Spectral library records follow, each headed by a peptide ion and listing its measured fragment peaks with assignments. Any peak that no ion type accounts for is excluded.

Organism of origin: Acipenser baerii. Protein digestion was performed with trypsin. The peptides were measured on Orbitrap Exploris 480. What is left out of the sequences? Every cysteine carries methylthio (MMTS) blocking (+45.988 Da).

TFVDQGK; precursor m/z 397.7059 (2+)
101.071 22 immonium Q
120.081 35 immonium F
129.102 66 y(1)-18
147.113 23 y(1)
204.135 12 y(2)
221.128 100 a(2)
247.144 12 internal FV
249.125 14 b(2)
315.168 15 y(3)-17
332.193 21 y(3)
447.219 25 y(4)
546.287 66 y(5)
693.354 14 y(6)
P(correct): 0.99

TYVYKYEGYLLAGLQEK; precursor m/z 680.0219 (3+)
101.070 19 immonium Q
136.075 62 immonium Y
237.125 100 a(2)
242.150 10 internal LQ
265.118 39 b(2)
276.156 11 y(2)
364.187 11 b(3)
387.188 11 y(3)-17
404.215 9 y(3)
574.319 53 y(5)
645.356 74 y(6)
758.440 54 y(7)
871.529 14 y(8)
1139.542 7 a(9)
1167.539 25 b(9)
1220.656 7 y(11)
1280.622 13 b(10)
P(correct): 0.99